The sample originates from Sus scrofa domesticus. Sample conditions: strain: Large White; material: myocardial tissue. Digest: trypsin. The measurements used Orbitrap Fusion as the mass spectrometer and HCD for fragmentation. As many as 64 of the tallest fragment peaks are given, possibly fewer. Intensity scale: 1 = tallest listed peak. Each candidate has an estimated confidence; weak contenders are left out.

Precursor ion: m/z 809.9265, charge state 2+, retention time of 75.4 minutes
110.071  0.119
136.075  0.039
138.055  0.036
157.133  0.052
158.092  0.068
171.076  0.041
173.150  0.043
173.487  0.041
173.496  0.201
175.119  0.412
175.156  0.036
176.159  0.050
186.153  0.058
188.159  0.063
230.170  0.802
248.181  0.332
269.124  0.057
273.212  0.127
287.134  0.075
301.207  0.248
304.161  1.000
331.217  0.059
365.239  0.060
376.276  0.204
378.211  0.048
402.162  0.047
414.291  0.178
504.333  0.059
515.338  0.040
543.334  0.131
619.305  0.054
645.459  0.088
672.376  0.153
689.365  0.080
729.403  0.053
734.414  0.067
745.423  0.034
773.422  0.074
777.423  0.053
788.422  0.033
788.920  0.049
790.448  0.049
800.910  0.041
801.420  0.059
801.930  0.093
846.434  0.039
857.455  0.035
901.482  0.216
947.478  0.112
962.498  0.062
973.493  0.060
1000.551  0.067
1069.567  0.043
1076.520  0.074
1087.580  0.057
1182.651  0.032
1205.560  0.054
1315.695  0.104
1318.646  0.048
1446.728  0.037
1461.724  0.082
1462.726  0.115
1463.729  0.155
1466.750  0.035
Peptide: [TMT6plex]-ALEETQVSLDER - 99%
Modifications: a TMT 6/10/11-plex tag on the N-terminus
Molecular formula: C65[13C]4H116N17[15N]O26
Matched intensity: 61%
Bonds covered: 10 of 11
Order taken from the database: L9-D10
Assigned peaks:
304.16 → y2
230.17 → cleaved tag
175.12 → y1
301.21 → b1
901.48 → b6
414.29 → b2
672.38 → b4
543.33 → b3
273.21 → a1
947.48 → y8
1315.70 → b10
287.13 → y2-NH3
773.42 → b5
1076.52 → y9
158.09 → y1-NH3
1000.55 → b7
801.42 → precursor-NH3²⁺
1087.58 → b8
619.31 → y5
1205.56 → y10
1318.65 → y11
402.16 → y3-NH3
1069.57 → b8-H2O
515.34 → a3
846.43 → y7
745.42 → a5
1182.65 → b9-H2O